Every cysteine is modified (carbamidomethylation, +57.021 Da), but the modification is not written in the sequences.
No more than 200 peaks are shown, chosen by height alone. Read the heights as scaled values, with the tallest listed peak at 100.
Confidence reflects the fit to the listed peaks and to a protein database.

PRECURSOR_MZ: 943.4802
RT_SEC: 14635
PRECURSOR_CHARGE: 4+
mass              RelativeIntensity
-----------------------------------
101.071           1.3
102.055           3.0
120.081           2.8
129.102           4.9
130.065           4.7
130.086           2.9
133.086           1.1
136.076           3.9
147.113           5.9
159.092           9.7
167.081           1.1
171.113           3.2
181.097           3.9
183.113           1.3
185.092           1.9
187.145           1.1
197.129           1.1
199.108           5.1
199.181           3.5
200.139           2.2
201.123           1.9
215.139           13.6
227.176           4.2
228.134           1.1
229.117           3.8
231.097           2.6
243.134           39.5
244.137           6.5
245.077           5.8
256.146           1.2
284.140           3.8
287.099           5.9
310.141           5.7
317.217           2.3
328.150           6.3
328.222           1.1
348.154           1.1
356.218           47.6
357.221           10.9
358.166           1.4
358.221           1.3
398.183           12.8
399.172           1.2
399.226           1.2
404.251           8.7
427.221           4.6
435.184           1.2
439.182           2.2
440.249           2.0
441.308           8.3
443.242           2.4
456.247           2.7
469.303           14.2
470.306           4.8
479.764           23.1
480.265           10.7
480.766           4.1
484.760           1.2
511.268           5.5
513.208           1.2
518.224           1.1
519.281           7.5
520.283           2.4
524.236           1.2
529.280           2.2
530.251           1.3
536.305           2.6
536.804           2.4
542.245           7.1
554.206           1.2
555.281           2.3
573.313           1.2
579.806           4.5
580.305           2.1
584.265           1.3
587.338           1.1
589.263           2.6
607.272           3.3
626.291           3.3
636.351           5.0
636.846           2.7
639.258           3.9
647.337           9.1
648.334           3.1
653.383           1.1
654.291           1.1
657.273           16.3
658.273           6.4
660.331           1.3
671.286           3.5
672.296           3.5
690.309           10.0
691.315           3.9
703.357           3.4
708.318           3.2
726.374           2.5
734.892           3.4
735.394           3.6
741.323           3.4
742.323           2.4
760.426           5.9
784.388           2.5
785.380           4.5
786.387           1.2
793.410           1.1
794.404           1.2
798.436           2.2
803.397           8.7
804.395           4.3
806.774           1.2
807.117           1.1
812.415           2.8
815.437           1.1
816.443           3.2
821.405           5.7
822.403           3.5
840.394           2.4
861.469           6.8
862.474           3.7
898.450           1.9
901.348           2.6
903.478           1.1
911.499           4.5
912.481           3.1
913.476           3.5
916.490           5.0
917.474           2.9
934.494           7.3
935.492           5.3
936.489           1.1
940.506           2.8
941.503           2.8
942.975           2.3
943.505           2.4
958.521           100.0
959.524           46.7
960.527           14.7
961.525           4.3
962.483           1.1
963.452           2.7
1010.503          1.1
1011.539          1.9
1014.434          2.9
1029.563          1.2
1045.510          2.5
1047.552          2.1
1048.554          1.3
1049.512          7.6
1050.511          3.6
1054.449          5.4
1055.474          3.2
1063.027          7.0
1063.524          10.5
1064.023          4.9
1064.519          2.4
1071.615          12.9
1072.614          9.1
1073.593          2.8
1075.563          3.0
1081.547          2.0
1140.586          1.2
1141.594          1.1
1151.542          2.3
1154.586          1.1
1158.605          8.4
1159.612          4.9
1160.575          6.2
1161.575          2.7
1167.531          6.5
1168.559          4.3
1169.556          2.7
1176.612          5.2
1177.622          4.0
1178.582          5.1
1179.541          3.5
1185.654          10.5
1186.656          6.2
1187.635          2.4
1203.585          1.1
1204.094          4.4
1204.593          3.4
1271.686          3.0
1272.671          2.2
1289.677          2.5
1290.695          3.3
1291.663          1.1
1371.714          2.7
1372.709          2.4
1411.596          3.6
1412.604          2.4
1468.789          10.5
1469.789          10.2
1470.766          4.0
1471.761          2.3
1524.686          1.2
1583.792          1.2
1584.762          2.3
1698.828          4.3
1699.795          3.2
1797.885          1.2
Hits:
1. IELLPSYSTATLIDEPTEVDDPWNLPTLQDSGIK [high]
PTMs: none
Molecular formula: C169H264N38O59
Precursor error: +2.4 ppm
Share of listed intensity explained: 70%
Backbone bonds with an ion: 24 of 33
Species: Homo sapiens
Precursor neutral mass: 3769.892 Da
Order taken from the database: I1-E2, P5-S6, T9-A10, L12-E15, P16-E18, G32-I33
Ions assigned: imm Q 101.071; imm E 102.055; y1-H2O 129.102; y1-NH3 130.086; imm Y 136.076; y1 147.113; imm W 159.092; int PS-H2O 167.081; int GI 171.113; int PT-H2O 181.097; int PS 185.092; int PT 199.108; int LL-CO 199.181; int NL-CO 200.139; int ID-CO 201.123; a2 215.139; int LL 227.176; int NL 228.134; int ID 229.117; int TE 231.097; b2 243.134; b2 iso1 244.137; int DE 245.077; int PW-CO 256.146; int PW 284.140; int EPT-H2O 310.141; y3 317.217; int EPT 328.150; a3 328.222; int PSY 348.154; b3 356.218; b3 iso1 357.221; b3 iso2 358.221; int PWN 398.183; y4 404.251; int PTEV 427.221; int SYST 439.182; int PTLQ 440.249; a4 441.308; b4 469.303; b4 iso1 470.306; y9^2 479.764; y9^2 iso1 480.265; y9^2 iso2 480.766; int PWNL 511.268; int DPWN 513.208; y5 519.281; y5 iso1 520.283; y10^2 536.305; y10^2 iso1 536.804; int PTEVD 542.245; int PTLQD 555.281; int PSYSTA 607.272; y6 647.337; y6 iso1 648.334; b6 653.383; int PTEVDD 657.273; int PTEVDD iso1 658.273; y13-NH3^2 726.374; y13^2 734.892; y13^2 iso1 735.394; y7 760.426; b7-H2O 798.436; b7 816.443; y8 861.469; y8 iso1 862.474; b8 903.478; y9-H2O 940.506; y9-H2O iso1 941.503; y9 958.521; y9 iso1 959.524; y9 iso2 960.527; y9 iso3 961.525; y19^2 1063.027; y19^2 iso1 1063.524; y19^2 iso2 1064.023; y19^2 iso3 1064.519; y10 1071.615; y10 iso1 1072.614; b10 1075.563; b11-H2O 1158.605; b11-H2O iso1 1159.612; b11 1176.612; b11 iso1 1177.622; y11 1185.654; y11 iso1 1186.656; b12-H2O 1271.686; y12 1371.714; y12 iso1 1372.709; y13 1468.789; y13 iso1 1469.789; y14 1583.792; y15 1698.828; y16 1797.885

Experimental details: organism=Homo sapiens. The sample: material: cell line; strain: OVISE. Digestion was done with trypsin. Fragmentation | HCD.